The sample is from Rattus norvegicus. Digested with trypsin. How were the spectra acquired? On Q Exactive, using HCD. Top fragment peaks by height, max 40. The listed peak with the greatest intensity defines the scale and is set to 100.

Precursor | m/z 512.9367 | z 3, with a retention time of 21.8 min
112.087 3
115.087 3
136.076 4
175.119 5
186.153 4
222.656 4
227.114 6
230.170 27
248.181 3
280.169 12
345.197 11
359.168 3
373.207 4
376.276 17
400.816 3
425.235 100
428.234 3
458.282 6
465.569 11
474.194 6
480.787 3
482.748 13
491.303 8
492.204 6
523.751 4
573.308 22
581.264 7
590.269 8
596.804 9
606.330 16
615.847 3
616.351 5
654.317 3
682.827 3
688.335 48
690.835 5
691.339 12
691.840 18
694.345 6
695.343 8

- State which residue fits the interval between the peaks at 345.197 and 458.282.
  Spacing 113.085 -> leucine or isoleucine (L/I), residue mass 113.084.

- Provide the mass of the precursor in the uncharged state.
  Neutral mass = 3 × (m/z − 1.00728) = 1535.788 Da.

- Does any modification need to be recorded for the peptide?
  Yes. To be listed: a TMT 6/10/11-plex tag on the N-terminus and a TMT 6/10/11-plex tag on K9.

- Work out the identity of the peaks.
  376.28 is y1 +K(tmt); 491.30 is y2 +D; 606.33 is y3 +D; 425.24 is y5^2+ +SR; 482.75 is y6^2+ +D; 596.80 is y8^2+ +LD; 345.20 is b1 +(tmt)-D; 458.28 is b2 +L; 573.31 is b3 +D; 688.34 is b4 +D; 523.75 is b7^2+ +SRD; 581.26 is b8^2+ +D; 373.21 is y4-NH3^2+; 359.17 is internal DSR; 474.19 is internal DDSR; 112.09 is imm(R-NH3); 230.17 is whole tag

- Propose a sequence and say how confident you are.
  (tmt)-DLDDSRDDK(tmt), 99%

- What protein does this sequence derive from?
  Histone-lysine N-methyltransferase EZH2 (Ezh2, A0A8I6AHI4), residues 206 to 214.

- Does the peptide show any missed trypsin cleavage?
  1, on the C-terminal side of R6.